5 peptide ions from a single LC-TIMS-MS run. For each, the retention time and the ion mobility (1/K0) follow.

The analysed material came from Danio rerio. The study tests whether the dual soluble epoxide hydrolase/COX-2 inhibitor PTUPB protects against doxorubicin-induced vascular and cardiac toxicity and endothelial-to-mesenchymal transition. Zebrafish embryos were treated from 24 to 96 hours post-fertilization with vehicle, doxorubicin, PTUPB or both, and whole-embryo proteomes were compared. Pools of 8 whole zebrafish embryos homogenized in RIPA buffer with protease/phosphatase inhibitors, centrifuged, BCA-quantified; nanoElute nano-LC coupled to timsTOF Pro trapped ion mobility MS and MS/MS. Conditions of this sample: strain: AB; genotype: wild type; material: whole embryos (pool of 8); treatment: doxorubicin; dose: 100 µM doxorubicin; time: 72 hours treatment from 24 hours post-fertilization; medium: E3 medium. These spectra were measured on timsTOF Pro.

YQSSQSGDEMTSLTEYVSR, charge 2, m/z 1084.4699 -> 1/K0 1.151, RT 63.3 min
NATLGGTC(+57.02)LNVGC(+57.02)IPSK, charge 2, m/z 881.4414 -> 1/K0 1.066, RT 61.2 min
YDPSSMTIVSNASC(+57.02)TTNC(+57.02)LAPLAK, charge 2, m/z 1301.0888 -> 1/K0 1.272, RT 66.7 min
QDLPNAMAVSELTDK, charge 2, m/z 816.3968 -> 1/K0 1.017, RT 66.7 min
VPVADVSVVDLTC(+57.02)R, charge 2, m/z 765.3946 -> 1/K0 0.993, RT 67.1 min